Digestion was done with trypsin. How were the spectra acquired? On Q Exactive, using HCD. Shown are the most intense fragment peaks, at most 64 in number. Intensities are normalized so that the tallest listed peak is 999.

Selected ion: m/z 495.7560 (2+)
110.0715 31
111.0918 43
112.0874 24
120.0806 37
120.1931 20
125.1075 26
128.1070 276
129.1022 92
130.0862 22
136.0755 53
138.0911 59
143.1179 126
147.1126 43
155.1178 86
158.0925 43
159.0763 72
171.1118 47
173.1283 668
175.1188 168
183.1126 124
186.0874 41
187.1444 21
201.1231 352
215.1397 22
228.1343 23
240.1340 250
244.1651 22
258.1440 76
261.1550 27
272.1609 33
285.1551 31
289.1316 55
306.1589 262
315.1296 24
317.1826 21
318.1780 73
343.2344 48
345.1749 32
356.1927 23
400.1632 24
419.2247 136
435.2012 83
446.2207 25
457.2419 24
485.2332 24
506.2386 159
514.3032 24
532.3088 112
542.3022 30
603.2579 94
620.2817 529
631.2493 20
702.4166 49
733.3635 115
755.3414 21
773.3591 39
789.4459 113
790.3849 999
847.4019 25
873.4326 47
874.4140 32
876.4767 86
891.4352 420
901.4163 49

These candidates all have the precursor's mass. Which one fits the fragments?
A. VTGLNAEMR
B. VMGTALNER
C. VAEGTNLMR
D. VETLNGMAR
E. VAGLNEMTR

Option: A; peptide: VTGLNAEMR.

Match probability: 99%
Assignments: 112.0874 -> immonium R-NH3, 143.1179 -> internal-GL-CO, 158.0925 -> y1-NH3, 159.0763 -> internal-TG, 171.1118 -> internal-GL, 173.1283 -> a2, 175.1188 -> y1, 183.1126 -> b2-H2O, 186.0874 -> internal-NA, 201.1231 -> b2, 228.1343 -> internal-LN, 240.1340 -> b3-H2O, 258.1440 -> b3, 272.1609 -> internal-TGL, 285.1551 -> internal-GLN, 289.1316 -> y2-NH3, 306.1589 -> y2, 315.1296 -> internal-NAE, 356.1927 -> internal-GLNA, 435.2012 -> y3, 446.2207 -> y8^2, 506.2386 -> y4, 603.2579 -> y5-NH3, 620.2817 -> y5, 733.3635 -> y6, 773.3591 -> y7-NH3, 790.3849 -> y7, 874.4140 -> y8-NH3, 891.4352 -> y8